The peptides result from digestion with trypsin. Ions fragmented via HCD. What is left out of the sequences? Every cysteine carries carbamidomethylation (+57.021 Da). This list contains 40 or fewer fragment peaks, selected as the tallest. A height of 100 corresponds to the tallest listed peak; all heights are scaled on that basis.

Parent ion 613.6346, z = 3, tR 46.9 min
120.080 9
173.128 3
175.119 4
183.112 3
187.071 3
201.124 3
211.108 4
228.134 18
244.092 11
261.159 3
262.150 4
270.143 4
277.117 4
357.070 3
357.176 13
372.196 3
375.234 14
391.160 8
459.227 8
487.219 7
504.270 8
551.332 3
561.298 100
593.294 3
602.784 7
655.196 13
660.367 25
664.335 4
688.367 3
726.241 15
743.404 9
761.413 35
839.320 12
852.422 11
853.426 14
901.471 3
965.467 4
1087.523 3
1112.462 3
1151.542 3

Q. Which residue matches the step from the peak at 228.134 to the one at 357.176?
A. gap=129.042; residue=glutamate (E); residue mass=129.043

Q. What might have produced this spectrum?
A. LNEFLAGEGM[Oxidation]TVGELSR [99%]

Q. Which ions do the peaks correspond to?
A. imm F = 120.08; internal TV-CO = 173.13; y1 = 175.12; internal TV-H2O = 183.11; internal GE = 187.07; internal TV = 201.12; b2-NH3 = 211.11; b2 = 228.13; internal NE = 244.09; internal FL = 261.16; y2 = 262.15; internal EF = 277.12; b3 = 357.18; y3 = 375.23; internal NEF = 391.16; b4-NH3 = 487.22; y5 = 561.30; y12-H2O 2+ = 602.78; y6 = 660.37; b6 = 688.37; y7-H2O = 743.40; y7 = 761.41; y9-CH4SO = 901.47; y9 = 965.47; y11 = 1151.54

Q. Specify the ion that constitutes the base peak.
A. That peak, m/z 561.298, is y5: the last 5 residues (GELSR), charge 1+.

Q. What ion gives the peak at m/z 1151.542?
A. m/z 1151.542 is assigned as y11, that is, the last 11 residues (GEGMTVGELSR), charge 1+.

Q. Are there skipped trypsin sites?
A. Count: 0.

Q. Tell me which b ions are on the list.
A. b2, b3 and b6.